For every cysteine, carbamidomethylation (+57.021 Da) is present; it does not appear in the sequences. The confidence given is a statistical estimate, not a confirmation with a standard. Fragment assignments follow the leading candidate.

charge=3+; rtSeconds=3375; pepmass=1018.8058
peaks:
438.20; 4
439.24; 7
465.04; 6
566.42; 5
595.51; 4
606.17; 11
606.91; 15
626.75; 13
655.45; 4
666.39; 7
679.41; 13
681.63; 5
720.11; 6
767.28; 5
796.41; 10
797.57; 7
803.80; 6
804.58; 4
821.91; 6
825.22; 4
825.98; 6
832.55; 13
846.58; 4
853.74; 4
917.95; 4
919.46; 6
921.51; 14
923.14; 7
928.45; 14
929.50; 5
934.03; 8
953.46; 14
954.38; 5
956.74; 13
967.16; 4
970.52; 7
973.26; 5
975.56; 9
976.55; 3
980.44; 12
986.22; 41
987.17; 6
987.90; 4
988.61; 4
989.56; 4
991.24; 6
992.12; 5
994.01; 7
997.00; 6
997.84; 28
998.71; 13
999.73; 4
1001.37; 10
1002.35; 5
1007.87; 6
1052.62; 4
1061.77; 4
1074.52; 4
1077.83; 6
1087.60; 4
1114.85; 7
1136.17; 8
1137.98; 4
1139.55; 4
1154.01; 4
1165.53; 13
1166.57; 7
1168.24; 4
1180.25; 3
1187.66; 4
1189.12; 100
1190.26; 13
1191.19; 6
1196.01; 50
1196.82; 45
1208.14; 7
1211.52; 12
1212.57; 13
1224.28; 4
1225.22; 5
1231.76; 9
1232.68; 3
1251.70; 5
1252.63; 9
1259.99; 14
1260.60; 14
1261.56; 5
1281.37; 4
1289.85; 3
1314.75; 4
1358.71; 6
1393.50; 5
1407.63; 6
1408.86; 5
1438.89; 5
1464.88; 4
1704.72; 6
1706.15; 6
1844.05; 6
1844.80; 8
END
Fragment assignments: 928.45 = y10; 1211.52 = y13; 606.17 = y13++; 796.41 = y17++; 1224.28 = y26++; 1252.63 = y27++; 438.20 = b5; 679.41 = b8; 1074.52 = b12; 1844.05 = b20; 953.46 = y20-H2O++; 1260.60 = b14-H2O; 929.50 = y10 13C
Assignment: GLP(ox)GPP(ox)GAP(ox)GPQGFQGPPGEPGEPGGSGPM(ox)GPR
Confidence in the match: 0.35
Runners-up: anything else (confidence 0.65)

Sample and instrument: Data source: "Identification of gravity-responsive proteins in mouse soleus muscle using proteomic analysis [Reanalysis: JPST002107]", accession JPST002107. Sample from Mus musculus. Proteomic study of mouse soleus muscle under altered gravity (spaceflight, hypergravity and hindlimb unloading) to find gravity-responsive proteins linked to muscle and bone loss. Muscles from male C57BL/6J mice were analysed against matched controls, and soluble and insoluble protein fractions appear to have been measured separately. Soleus muscle proteins, apparently split into soluble and insoluble fractions, tryptic digestion, LC-MS/MS data-dependent acquisition on LTQ Orbitrap Elite; Mascot search against UniProt, 1% FDR; label-free quantification in Progenesis. Sample details: strain: C57BL/6J; material: soleus muscle; treatment: hypergravity. Digestion of the proteins employed trypsin. Mass spectrometer: LTQ Orbitrap Elite. Low-resolution MS/MS; allow 0.5 m/z on fragment masses.